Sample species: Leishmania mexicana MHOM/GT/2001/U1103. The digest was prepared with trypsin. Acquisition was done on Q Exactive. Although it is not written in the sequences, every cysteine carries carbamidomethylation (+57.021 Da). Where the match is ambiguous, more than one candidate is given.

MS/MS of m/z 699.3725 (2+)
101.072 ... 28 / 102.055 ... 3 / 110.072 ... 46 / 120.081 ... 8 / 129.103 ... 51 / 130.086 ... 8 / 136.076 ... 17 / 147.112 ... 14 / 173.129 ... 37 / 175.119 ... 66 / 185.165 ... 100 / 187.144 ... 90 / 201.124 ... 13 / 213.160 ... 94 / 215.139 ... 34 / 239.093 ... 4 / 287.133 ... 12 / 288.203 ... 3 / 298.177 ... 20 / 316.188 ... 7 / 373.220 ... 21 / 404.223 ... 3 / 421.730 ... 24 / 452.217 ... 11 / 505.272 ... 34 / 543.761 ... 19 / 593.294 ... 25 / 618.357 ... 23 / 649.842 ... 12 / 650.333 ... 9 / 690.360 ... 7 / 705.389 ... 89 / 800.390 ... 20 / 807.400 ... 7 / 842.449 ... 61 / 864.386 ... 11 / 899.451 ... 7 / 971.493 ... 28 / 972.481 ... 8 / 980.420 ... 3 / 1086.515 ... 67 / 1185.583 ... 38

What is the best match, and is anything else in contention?
1) VLVDEHSITTQR (confidence 99%)

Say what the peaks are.
101.072  imm Q
102.055  imm E
110.072  imm H
173.129  internal-SI-CO
175.119  y1
185.165  a2
187.144  internal-IT-CO
201.124  internal-SI
213.160  b2
215.139  internal-IT
298.177  internal-ITT-H2O
316.188  internal-ITT
404.223  y3
421.730  y7²⁺
505.272  y4
543.761  y9²⁺
593.294  y10²⁺
618.357  y5
649.842  y11²⁺
690.360  p-H2O²⁺
705.389  y6
842.449  y7
971.493  y8
1086.515  y9
1185.583  y10

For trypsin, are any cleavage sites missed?
The peptide contains none.